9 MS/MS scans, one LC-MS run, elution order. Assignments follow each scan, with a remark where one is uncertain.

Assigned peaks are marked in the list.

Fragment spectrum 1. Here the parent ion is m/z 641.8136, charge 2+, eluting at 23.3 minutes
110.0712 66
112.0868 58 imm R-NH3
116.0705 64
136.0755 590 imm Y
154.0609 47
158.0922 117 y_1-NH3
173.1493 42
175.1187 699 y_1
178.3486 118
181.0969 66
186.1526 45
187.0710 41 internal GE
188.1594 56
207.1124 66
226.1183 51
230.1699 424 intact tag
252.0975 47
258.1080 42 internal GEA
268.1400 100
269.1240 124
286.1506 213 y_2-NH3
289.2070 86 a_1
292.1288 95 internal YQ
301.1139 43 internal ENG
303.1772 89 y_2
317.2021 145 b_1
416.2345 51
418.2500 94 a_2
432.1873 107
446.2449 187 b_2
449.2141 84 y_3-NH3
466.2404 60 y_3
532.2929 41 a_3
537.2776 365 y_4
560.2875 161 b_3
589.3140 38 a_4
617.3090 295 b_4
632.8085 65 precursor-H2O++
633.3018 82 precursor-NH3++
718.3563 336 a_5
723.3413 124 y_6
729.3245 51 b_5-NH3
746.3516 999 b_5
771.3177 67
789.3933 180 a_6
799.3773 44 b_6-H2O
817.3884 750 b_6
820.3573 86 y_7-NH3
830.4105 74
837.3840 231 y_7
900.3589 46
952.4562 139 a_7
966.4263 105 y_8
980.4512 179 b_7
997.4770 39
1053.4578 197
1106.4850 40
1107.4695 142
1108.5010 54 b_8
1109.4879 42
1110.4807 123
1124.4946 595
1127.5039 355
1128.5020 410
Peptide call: (tmt)-SENGEAYQR [very high, 99%]
Modified residues: a TMT 6/10/11-plex tag on the N-terminus | Theoretical neutral mass: 1281.6152 Da | Mass error: -2.0 ppm | Protein: Zinc transporter ZIP11 (SLC39A11, Q8N1S5) | Protein positions: 153-161 | Stretches of unproven order: none

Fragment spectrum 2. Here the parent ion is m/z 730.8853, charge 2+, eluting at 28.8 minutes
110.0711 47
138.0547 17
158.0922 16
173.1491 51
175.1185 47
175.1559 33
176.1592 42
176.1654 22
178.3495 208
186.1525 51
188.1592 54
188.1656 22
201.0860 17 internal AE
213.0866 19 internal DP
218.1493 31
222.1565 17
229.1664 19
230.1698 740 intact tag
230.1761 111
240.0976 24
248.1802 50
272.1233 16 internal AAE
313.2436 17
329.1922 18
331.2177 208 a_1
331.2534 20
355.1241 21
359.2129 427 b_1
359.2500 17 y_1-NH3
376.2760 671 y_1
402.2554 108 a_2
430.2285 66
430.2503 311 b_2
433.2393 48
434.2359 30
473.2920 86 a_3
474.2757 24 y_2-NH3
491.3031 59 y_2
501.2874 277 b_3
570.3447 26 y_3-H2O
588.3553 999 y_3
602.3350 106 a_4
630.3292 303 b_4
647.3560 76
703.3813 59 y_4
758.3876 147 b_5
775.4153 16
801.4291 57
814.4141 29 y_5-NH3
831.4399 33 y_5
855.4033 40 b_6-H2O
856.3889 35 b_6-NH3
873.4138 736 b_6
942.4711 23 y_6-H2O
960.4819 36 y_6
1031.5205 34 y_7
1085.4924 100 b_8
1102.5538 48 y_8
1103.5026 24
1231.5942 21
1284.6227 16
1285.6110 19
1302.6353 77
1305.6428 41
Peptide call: (tmt)-EAAEQDPDK(tmt) [very high, 99%]
Modified residues: a TMT 6/10/11-plex tag on the N-terminus and a TMT 6/10/11-plex tag on K9 | Theoretical neutral mass: 1459.7560 Da | Mass error: +0.0 ppm | Protein: Crooked neck-like protein 1 (Crnkl1, P63154) | Protein positions: 672-680 | Stretches of unproven order: none

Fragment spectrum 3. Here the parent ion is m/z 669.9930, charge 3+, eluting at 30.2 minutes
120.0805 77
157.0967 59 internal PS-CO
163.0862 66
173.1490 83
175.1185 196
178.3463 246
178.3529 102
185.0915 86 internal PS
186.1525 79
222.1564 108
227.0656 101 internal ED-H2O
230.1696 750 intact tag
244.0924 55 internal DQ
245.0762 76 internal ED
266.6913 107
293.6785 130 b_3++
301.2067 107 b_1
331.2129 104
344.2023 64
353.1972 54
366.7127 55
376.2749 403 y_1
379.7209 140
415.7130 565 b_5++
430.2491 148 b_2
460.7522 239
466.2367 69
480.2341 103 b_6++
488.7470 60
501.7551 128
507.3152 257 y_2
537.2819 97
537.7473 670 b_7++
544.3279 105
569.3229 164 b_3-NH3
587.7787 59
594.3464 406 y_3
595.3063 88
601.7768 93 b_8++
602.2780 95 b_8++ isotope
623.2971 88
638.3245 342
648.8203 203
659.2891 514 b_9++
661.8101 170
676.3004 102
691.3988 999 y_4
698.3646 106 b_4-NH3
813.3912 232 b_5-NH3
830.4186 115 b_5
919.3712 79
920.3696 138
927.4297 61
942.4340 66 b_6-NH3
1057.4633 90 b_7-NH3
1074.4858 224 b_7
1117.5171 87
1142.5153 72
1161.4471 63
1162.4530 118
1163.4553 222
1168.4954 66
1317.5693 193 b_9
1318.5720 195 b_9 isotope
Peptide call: (tmt)-AEREDEDQDPSMK(tmt) [very high, 99%]
Modified residues: a TMT 6/10/11-plex tag on the N-terminus and a TMT 6/10/11-plex tag on K13 | Theoretical neutral mass: 2006.9621 Da | Mass error: -2.4 ppm | Protein: Kinesin-like protein KIF13B (KIF13B, Q9NQT8) | Protein positions: 551-563 | Stretches of unproven order: E4-D5

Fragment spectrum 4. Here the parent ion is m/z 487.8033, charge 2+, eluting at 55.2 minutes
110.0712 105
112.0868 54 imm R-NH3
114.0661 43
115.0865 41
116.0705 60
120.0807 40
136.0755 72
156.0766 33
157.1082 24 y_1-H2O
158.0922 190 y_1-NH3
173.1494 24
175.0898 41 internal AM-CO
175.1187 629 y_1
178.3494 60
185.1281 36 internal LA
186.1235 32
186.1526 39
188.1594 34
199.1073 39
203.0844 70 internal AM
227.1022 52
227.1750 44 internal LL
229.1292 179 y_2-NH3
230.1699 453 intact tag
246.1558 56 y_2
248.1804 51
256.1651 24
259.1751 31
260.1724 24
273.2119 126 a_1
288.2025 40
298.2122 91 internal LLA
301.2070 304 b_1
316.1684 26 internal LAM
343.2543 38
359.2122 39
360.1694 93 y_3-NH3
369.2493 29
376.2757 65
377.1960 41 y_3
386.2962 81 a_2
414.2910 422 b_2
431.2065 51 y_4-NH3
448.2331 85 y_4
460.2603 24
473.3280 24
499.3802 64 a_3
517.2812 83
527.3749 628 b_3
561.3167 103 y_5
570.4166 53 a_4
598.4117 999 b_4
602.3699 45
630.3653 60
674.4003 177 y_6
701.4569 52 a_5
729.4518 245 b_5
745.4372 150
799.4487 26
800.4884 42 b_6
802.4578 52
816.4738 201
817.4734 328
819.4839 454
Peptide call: (tmt)-ALLAMAR [very high, 99%]
Modified residues: a TMT 6/10/11-plex tag on the N-terminus | Theoretical neutral mass: 973.5946 Da | Mass error: -2.6 ppm | Stretches of unproven order: none

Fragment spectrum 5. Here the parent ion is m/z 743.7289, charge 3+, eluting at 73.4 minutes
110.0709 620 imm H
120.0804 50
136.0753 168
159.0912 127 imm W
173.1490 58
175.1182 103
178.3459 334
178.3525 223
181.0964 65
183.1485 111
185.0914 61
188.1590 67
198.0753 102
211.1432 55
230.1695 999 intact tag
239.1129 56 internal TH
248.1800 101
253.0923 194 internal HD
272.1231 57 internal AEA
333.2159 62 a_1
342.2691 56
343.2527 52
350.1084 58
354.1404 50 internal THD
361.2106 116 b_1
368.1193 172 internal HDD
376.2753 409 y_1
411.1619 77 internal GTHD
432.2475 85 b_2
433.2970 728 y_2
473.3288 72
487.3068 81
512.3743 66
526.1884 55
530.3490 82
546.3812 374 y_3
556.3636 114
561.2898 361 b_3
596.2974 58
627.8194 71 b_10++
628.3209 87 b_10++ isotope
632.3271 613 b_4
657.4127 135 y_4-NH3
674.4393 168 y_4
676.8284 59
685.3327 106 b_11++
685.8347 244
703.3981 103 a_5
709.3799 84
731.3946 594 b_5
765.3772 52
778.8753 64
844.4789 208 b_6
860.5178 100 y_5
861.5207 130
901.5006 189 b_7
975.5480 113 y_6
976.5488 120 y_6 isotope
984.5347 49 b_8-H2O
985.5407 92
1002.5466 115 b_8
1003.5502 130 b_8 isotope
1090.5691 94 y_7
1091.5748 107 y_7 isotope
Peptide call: (tmt)-MAEAVLGTHDDWQIGK(tmt) [very high, 99%]
Modified residues: a TMT 6/10/11-plex tag on the N-terminus and a TMT 6/10/11-plex tag on K16 | Theoretical neutral mass: 2228.1665 Da | Mass error: -0.7 ppm | Stretches of unproven order: none

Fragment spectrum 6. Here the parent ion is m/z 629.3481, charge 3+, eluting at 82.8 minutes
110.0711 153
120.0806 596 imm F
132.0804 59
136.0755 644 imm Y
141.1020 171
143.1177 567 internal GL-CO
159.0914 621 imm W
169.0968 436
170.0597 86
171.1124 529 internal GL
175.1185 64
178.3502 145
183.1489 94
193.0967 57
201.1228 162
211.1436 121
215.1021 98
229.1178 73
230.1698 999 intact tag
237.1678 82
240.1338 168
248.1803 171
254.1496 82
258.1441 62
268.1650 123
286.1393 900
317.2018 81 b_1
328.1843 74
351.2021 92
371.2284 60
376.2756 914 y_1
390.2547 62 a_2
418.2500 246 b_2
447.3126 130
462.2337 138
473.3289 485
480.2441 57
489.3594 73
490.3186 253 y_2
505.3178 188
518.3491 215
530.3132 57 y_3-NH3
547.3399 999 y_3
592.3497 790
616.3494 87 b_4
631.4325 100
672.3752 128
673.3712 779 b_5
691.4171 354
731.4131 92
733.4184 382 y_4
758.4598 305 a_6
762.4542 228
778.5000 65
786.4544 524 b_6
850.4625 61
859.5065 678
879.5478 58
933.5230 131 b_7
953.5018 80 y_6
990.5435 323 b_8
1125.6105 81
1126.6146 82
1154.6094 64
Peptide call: (tmt)-STPTGLFGYWGNK(tmt) [high, 90%]
Modified residues: a TMT 6/10/11-plex tag on the N-terminus and a TMT 6/10/11-plex tag on K13 | Theoretical neutral mass: 1885.0140 Da | Mass error: +4.5 ppm | Protein: Inositol polyphosphate 5-phosphatase K (INPP5K, Q9BT40) | Protein positions: 117-129 | Stretches of unproven order: P3-T4

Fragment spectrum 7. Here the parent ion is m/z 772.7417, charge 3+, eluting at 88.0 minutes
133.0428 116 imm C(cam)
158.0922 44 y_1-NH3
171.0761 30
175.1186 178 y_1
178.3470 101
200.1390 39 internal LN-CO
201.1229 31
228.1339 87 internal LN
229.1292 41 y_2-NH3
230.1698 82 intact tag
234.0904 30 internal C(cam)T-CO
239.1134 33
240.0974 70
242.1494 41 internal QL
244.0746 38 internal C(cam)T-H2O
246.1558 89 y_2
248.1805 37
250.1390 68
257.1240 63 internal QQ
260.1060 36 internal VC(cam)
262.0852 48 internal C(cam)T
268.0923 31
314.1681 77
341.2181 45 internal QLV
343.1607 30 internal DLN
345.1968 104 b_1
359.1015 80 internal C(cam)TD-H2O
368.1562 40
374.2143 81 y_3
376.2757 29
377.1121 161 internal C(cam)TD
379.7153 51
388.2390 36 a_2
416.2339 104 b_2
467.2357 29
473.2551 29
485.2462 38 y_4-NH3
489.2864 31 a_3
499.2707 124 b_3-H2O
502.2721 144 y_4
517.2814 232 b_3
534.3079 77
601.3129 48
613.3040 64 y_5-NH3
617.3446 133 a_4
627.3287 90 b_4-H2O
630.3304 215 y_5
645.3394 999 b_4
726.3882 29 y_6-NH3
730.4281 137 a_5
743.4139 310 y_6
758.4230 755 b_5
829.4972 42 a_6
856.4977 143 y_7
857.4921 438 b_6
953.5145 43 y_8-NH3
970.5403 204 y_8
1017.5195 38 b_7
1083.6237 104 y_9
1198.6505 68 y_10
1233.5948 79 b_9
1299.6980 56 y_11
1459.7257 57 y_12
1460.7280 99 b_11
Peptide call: (tmt)-DATQLVC(cam)TDLNLLQQQAR [very high, 99%]
Modified residues: a TMT 6/10/11-plex tag on the N-terminus and carbamidomethylation on C7 | Theoretical neutral mass: 2315.2106 Da | Mass error: -3.2 ppm | Protein: Ectopic P granules protein 5 homolog (EPG5, Q9HCE0) | Protein positions: 1532-1549 | Stretches of unproven order: none

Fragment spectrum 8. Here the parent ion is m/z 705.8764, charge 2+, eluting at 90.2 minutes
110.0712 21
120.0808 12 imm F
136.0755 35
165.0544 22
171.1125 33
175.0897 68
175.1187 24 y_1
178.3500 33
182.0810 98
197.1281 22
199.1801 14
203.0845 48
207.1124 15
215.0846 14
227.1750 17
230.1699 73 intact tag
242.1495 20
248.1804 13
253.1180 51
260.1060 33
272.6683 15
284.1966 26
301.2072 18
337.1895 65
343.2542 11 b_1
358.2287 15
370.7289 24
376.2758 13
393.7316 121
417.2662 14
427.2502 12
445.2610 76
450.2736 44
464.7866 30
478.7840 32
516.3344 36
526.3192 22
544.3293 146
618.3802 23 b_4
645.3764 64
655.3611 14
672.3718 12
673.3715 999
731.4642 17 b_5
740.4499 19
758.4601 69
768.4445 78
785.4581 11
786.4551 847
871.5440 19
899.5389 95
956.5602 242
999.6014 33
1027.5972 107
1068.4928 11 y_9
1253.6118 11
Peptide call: (tmt)-LAGFLMQMDR [low, 60%]

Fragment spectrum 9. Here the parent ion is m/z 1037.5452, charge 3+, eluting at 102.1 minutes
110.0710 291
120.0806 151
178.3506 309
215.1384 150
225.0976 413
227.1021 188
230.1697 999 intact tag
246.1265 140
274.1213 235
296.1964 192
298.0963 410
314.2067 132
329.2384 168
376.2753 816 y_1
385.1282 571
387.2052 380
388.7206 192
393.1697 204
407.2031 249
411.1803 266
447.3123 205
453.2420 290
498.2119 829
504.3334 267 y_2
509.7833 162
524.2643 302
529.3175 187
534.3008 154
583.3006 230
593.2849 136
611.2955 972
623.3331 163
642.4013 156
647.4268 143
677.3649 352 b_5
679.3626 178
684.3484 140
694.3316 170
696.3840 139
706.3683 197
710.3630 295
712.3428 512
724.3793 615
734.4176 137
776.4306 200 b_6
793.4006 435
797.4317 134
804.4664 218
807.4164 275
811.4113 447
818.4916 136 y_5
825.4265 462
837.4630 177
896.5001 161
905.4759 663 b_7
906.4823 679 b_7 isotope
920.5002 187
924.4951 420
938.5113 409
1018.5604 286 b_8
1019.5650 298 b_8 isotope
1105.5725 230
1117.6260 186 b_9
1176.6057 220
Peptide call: (tmt)-SSSSVVELVMLLC(cam)SQEWQNSIQK(tmt) [high, 90%]
Modified residues: a TMT 6/10/11-plex tag on the N-terminus, carbamidomethylation on C13 and a TMT 6/10/11-plex tag on K23 | Theoretical neutral mass: 3109.6194 Da | Mass error: -1.8 ppm | Stretches of unproven order: S1-V5, M10-Q18, N19-I21

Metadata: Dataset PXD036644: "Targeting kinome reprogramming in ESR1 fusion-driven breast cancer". The study's record names Homo sapiens and Mus musculus. The study profiles proteome, phosphoproteome and enriched kinome of estrogen receptor-positive breast cancer patient-derived xenograft tumors, including ESR1 fusion-driven models, to find kinase reprogramming that could be targeted. Tumors were compared in multiplexed TMT experiments with deep fractionation and by targeted kinobead assays. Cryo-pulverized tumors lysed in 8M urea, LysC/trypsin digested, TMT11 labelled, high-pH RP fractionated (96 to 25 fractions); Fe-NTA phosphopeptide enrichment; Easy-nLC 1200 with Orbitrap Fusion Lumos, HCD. Experimental condition: material: patient-derived xenograft tumor; clinical group: ER-positive breast cancer; fraction: 04. Protease: trypsin. Dissociation method: HCD.